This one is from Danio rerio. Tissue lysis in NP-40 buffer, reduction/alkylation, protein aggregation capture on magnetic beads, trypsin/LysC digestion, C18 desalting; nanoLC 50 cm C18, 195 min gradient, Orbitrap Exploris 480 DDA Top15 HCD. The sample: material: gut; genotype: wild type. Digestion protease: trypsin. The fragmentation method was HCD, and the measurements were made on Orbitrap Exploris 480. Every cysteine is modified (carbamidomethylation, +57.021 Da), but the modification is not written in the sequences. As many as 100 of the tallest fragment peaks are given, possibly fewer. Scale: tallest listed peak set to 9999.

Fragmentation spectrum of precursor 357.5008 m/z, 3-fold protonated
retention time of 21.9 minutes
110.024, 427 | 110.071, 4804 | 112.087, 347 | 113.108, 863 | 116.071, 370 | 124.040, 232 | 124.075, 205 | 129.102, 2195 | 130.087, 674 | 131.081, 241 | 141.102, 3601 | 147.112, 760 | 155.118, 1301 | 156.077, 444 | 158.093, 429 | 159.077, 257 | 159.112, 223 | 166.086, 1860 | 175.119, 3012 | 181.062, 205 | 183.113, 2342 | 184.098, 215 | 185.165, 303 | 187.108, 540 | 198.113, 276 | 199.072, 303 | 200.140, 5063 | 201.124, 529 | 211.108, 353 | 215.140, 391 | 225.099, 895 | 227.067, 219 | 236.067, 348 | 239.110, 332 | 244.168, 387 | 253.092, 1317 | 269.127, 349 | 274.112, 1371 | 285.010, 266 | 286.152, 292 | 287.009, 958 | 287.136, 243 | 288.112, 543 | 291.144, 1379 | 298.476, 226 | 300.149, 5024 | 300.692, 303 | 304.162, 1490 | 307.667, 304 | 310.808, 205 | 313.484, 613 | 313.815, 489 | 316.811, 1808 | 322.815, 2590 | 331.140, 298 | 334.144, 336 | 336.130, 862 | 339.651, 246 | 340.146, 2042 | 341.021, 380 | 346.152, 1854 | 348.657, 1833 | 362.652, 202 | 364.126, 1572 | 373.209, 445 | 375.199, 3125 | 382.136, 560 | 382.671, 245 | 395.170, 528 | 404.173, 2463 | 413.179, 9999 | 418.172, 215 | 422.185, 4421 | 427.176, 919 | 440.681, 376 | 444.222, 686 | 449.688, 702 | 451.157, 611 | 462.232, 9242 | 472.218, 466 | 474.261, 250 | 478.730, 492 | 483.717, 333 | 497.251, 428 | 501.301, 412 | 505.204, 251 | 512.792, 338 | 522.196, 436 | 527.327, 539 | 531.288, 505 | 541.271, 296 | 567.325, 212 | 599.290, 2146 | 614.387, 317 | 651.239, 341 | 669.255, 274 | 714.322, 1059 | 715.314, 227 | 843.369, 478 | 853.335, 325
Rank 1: NIEDHSAER (very strong, 99%)
Formula: C42H67N15O18; Cleavages seen: 8 of 8; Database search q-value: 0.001; Neutral mass: 1069.481 Da; Order not shown by the fragments: none
Explained peaks:
imm(H): 110.07
imm(R-NH3): 112.09
internal-SA-CO: 131.08
y1-NH3: 158.09
internal-SA: 159.08
y1: 175.12
a2: 200.14
b2-NH3: 211.11
internal-HS: 225.10
internal-DH: 253.09
y2-H2O: 286.15
y2-NH3: 287.14
y5-H2O²⁺: 291.14
y5²⁺: 300.15
y2: 304.16
b6-H2O²⁺: 339.65
b3-NH3: 340.15
b6²⁺: 348.66
internal-EDH-H2O: 364.13
y3: 375.20
internal-EDH: 382.14
y7-H2O²⁺: 413.18
y7²⁺: 422.19
y4-H2O: 444.22
y4: 462.23
y8²⁺: 478.73
y5: 599.29
y6: 714.32
y7: 843.37